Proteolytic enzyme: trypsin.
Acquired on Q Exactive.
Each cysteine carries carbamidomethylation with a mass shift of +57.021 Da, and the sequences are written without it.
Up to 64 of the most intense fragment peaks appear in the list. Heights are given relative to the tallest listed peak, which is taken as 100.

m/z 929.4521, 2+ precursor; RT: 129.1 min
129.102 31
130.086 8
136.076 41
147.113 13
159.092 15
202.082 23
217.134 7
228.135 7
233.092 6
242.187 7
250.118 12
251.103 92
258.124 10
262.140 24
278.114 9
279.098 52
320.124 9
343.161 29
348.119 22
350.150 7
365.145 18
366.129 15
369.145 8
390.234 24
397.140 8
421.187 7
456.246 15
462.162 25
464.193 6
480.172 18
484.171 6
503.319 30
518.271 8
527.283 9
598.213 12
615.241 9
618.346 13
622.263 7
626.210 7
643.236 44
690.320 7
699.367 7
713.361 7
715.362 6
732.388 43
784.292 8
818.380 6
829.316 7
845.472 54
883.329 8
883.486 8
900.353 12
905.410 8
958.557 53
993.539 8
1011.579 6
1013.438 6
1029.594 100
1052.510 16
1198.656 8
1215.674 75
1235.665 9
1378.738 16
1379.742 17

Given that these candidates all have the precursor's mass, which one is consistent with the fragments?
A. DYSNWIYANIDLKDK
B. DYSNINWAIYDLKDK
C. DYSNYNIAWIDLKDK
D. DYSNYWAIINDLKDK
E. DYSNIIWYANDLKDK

D, namely DYSNYWAIINDLKDK. A count of matched b and y ions gives 11 for A, 9 for B, 11 for C, 18 for D and 10 for E.

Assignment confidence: 99%
Explained peaks: {"y1": 147.113, "y2": 262.140, "y3": 390.234, "y4": 503.319, "y5": 618.346, "y6": 732.388, "y7": 845.472, "y8": 958.557, "y9": 1029.594, "y10": 1215.674, "y11": 1378.738, "b2": 279.098, "b3": 366.129, "b4": 480.172, "b5": 643.236, "b6": 829.316, "b7": 900.353, "b8": 1013.438, "y1-H2O": 129.102, "y1-NH3": 130.086, "y6-NH3": 715.362, "y9-H2O": 1011.579, "y10-NH3": 1198.656, "b3-H2O": 348.119, "b4-H2O": 462.162, "b5-NH3": 626.210, "b7-NH3": 883.329, "a2": 251.103, "a5": 615.241, "int. SN": 202.082, "int. IN": 228.135, "int. LK": 242.187, "int. NY-CO": 250.118, "int. WA": 258.124, "int. NY": 278.114, "int. IND": 343.161, "int. YW": 350.150, "int. YSN": 365.145, "int. YWA": 421.187, "int. IIND": 456.246, "int. NYW": 464.193, "Y immonium": 136.076, "W immonium": 159.092, "y11+i": 1379.742}